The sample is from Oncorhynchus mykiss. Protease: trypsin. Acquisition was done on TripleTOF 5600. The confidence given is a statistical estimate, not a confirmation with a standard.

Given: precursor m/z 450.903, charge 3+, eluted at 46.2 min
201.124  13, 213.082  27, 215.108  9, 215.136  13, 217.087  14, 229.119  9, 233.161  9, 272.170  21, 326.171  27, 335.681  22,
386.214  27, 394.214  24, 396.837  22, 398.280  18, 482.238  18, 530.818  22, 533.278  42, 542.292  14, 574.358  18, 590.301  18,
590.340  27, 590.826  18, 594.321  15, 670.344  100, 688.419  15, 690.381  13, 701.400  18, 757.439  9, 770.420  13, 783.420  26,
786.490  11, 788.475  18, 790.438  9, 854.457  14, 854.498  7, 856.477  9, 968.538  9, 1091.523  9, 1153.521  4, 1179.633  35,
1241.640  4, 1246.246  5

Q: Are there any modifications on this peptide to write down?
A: The answer is no.

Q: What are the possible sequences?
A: GNPDIALHFNPR
Est. probability: 99%

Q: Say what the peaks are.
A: 272.170 y2; 326.171 internal PDI; 335.681 y5++; 386.214 y3; 533.278 y4; 670.344 y5; 783.420 y6; 854.457 y7; 1179.633 y10

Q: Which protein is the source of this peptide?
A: Galectin (Q8QGB1), residues 51 to 62; number of other genes with the same peptide: 5.

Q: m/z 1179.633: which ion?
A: Peak at m/z 1179.633, assigned y10: the last 10 residues (PDIALHFNPR), charge 1+.